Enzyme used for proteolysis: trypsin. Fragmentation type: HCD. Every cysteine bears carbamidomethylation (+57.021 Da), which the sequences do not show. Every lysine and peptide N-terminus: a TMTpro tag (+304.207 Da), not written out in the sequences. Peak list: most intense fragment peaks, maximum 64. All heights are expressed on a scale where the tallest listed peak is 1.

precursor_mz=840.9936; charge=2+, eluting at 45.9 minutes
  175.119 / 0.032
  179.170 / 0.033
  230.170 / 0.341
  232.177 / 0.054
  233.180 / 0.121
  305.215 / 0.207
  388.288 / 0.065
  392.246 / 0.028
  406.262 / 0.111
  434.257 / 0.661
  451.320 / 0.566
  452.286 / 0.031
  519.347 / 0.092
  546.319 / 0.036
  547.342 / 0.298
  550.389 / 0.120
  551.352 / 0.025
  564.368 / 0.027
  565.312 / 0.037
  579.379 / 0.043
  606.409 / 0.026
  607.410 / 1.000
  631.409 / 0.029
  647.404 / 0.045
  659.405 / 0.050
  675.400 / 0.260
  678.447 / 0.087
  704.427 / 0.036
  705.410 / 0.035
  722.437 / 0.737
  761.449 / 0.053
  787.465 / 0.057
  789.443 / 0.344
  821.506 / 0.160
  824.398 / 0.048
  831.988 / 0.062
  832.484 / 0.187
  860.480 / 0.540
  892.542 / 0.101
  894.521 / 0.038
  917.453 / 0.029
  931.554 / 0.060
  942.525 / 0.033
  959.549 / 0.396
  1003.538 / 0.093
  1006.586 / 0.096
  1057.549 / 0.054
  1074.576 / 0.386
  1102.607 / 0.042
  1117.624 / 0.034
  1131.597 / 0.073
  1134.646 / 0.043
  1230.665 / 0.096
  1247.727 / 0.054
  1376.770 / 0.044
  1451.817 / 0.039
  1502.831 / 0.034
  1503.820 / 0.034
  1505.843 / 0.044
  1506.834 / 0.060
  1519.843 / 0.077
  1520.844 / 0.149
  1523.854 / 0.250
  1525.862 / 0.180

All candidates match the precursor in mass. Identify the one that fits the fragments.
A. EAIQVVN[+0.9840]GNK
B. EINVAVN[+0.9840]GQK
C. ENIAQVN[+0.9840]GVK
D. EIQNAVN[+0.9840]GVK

The peptide is EIQNAVN[+0.9840]GVK (D).

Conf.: secure
Fragment assignments:
y1: 451.320
y2: 550.389
y3: 607.410
y4: 722.437
y5: 821.506
y6: 892.542
y7: 1006.586
y8: 1134.646
y9: 1247.727
b1: 434.257
b2: 547.342
b3: 675.400
b4: 789.443
b5: 860.480
b6: 959.549
b7: 1074.576
b8: 1131.597
b9: 1230.665
y4-H2O: 704.427
y4-NH3: 705.410
y8-NH3: 1117.624
b6-NH3: 942.525
b7-NH3: 1057.549
a1: 406.262
a2: 519.347
a3: 647.404
a4: 761.449
a6: 931.554
precursor-H2O^2+: 831.988
precursor-NH3^2+: 832.484
intact tag: 305.215